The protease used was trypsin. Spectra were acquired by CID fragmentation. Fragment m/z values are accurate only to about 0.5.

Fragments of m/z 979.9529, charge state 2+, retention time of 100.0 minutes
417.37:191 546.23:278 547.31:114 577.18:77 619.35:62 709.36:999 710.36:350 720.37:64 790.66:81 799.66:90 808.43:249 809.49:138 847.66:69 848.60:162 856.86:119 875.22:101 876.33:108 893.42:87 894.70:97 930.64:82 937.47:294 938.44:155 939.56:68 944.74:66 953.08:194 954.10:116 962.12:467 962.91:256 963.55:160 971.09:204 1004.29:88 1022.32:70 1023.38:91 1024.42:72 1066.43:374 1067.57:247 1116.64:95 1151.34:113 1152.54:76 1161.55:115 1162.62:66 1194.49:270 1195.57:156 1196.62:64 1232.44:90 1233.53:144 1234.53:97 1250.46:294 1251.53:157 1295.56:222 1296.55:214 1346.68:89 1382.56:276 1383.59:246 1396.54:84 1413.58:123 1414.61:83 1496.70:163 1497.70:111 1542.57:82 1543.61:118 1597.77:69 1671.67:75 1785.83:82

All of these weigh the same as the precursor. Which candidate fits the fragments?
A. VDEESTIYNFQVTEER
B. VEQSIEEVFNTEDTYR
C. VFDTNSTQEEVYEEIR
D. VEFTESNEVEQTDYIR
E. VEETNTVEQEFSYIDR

C, which is VFDTNSTQEEVYEEIR.

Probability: 0.99
Explained peaks: {"709.36": "y5", "1066.43": "y8", "710.36": "y5 13C", "937.47": "y7", "1250.46": "b11", "546.23": "y4", "1382.56": "y11", "1194.49": "y9", "808.43": "y6", "1067.57": "y8 13C", "1383.59": "y11 13C", "1295.56": "y10", "1296.55": "y10 13C", "971.09": "precursor-H2O++", "1496.70": "y12", "1251.53": "b11 13C", "1195.57": "y9 13C", "938.44": "y7 13C", "1233.53": "b11-NH3", "809.49": "y6 13C", "1413.58": "b12", "856.86": "y14++", "547.31": "y4 13C", "1151.34": "b10", "1497.70": "y12 13C", "876.33": "b8-NH3", "1234.53": "b11-NH3 13C", "1232.44": "b11-H2O", "1004.29": "b9-H2O", "893.42": "b8", "1396.54": "b12-NH3", "1414.61": "b12 13C", "930.64": "y15++", "1542.57": "b13", "577.18": "b5", "1671.67": "b14", "1022.32": "b9", "1597.77": "y13"}